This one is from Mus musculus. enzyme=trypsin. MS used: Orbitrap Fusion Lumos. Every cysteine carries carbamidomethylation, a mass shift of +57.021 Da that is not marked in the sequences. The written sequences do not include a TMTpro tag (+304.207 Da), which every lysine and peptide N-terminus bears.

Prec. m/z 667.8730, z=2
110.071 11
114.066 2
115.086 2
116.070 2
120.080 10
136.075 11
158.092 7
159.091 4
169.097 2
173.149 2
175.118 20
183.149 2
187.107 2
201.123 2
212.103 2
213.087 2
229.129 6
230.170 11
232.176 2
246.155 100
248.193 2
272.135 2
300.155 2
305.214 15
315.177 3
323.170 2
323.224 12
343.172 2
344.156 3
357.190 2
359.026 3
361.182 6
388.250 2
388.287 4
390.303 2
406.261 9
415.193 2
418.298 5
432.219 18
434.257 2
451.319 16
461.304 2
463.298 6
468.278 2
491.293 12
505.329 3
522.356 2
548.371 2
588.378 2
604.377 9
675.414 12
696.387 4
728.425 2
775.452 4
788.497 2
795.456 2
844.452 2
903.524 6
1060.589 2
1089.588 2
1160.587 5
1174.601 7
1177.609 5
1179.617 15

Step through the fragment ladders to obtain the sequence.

The precursor ion at m/z 667.8730 carries charge 2+, so its neutral mass is 1333.731 Da.

Take water plus a proton (19.018) as the start and read the y series from the C-terminus:
y1 175.118: +156.100 = R
y2 246.155: +71.037 = A
y3 361.182: +115.027 = tentatively D
y4 432.219: +71.037 = A
y 844.452: +412.233 = an unassigned stretch
Last y -> MH+ (whole peptide): 490.29 = W with the terminal +304.21

Stepping through the b ions from the N-terminus, beginning from a proton (1.007):
b1 491.293: +490.286 = W with the terminal +304.21
b2 604.377: +113.084 = L/I
b3 675.414: +71.037 = A
b4 788.497: +113.083 = L/I
b5 903.524: +115.027 = D
b 1089.588: +186.064 = perhaps W, or A + D, or E + G (order unknown)
End of the b ladder to MH+ - H2O: 227.14 = perhaps A + R, or L/I + N, or Q + V (order unknown)

What the steps support is WLALDA<gap 115.027>AR; they leave the rest open. I and L are not distinguished.

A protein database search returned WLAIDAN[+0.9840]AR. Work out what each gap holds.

115.027 Da is N[+0.9840], whose residues add up to 115.027.
Total: 1333.731 Da calculated, 1333.731 Da from the precursor.

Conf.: 0.99
Assigned peaks: y1-NH3 at 158.092; imm W at 159.091; y1 at 175.118; y2-NH3 at 229.129; y2 at 246.155; internal AID at 300.155; tag ion at 305.214; y3-H2O at 343.172; y3-NH3 at 344.156; y3 at 361.182; y4-NH3 at 415.193; y4 at 432.219; a1 at 463.298; b1 at 491.293; b2 at 604.377; b3 at 675.414; b4 at 788.497; y8 at 844.452; b5 at 903.524; b7 at 1089.588